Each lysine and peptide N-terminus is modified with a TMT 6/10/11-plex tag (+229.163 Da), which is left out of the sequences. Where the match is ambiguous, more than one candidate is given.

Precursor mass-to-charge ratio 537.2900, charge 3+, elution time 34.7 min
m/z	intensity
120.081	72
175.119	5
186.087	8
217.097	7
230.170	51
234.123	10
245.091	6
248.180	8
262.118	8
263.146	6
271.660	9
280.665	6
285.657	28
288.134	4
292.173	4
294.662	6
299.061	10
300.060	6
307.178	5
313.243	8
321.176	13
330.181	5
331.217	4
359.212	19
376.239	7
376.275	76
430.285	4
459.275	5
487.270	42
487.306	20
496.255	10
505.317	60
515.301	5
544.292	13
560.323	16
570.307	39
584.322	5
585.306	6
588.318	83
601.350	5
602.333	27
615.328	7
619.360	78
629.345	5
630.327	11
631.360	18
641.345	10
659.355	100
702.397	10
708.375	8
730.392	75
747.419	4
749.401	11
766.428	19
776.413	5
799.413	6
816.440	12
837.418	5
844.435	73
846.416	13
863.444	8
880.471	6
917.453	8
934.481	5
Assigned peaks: 376.275: y1 | 505.317: y2 | 619.360: y3 | 766.428: y4 | 880.471: y5 | 359.212: b1 | 487.270: b2 | 588.318: b3 | 659.355: b4 | 730.392: b5 | 844.435: b6 | 487.306: y2-H2O | 601.350: y3-H2O | 602.333: y3-NH3 | 749.401: y4-NH3 | 863.444: y5-NH3 | 934.481: y6-NH3 | 570.307: b3-H2O | 641.345: b4-H2O | 331.217: a1 | 459.275: a2 | 560.323: a3 | 631.360: a4 | 702.397: a5 | 816.440: a6 | 186.087: int AN | 234.123: int NF-CO | 262.118: int NF | 120.081: imm F | 230.170: intact tag
Possible identities:
* EQTAANFNEK (99%)
Modifications: only the fixed ones
Elemental formula: C64[13C]8H114N16[15N]2O23
Matched intensity: 79%
Backbone bonds with an ion: 9 of 9
Source protein: Peroxisomal targeting signal 1 receptor (Pex5, O46085)
Residues: 252-261
Taxon: Drosophila melanogaster
Residues the ladder does not order: none

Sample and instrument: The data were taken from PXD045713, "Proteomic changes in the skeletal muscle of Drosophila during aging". Sample species: Drosophila melanogaster. Sample details: run type: fraction series; strain: w1118; material: thorax (skeletal muscle), male; mixed conditions: age 1 week and 8 weeks; fraction: 5. Enzyme: trypsin. Recorded with HCD fragmentation (instrument: Orbitrap Fusion).